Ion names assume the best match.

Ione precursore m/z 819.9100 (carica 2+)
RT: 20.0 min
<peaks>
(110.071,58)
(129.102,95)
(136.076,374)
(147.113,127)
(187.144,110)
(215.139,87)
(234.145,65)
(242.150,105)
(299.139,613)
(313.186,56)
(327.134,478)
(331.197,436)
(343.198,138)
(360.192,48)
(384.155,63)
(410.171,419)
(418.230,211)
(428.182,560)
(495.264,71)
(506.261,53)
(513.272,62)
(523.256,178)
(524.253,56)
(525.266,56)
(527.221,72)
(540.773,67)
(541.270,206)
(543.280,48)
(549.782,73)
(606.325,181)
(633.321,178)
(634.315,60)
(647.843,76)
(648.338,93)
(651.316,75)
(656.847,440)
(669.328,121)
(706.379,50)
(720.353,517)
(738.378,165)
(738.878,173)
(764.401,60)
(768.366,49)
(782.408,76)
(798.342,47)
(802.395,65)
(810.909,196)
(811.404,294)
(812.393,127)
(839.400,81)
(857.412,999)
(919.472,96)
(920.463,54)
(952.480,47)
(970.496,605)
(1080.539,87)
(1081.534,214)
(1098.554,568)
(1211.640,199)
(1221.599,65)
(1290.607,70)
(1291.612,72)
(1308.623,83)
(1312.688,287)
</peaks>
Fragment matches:
857.412,y_8
299.139,a_2
970.496,y_9
1098.554,y_10
428.182,b_3
720.353,y_7
327.134,b_2
656.847,y_12++
331.197,y_3
410.171,b_3-H2O
136.076,Imm-Y
811.404,parent-NH3++
1312.688,y_12
1081.534,y_10-NH3
418.230,y_4
541.270,b_4
1211.640,y_11
810.909,parent-H2O++
606.325,y_11++
523.256,b_4-H2O
633.321,y_6
738.878,y_13++ isotope
738.378,y_13++
343.198,int TIQ
147.113,y_1
669.328,b_5
187.144,int TI-CO
242.150,int IQ
919.472,b_7
129.102,y_1-H2O
648.338,y_12-NH3++
1080.539,y_10-H2O
215.139,int TI
1308.623,b_11
839.400,y_8-H2O
782.408,b_6
647.843,y_12-H2O++
651.316,b_5-H2O
549.782,y_10++
1291.612,b_11-H2O isotope
1290.607,b_11-H2O
540.773,y_10-H2O++
234.145,y_2
1221.599,b_10
513.272,a_4
764.401,b_6-H2O
110.071,Imm-H
313.186,y_3-H2O
506.261,int YTIQ
952.480,y_9-H2O
Best match: YYTIQIHSSQSPSK
Est. probability: 99%
PTMs: none; Formula: C73H111N19O24; Theoretical neutral mass: 1637.8049 Da; Neutral mass: 1637.805 Da; Order not shown by the fragments: S9-Q10

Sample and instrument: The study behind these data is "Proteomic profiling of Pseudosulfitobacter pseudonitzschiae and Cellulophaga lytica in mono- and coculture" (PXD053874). Organisms in this study: Cellulophaga lytica and Pseudosulfitobacter pseudonitzschiae. The sample: material: cells from agar colonies; medium: RMAR agar (1.2% agar). Proteolytic enzyme: trypsin. Spectra from Orbitrap Exploris 480, fragmentation method HCD.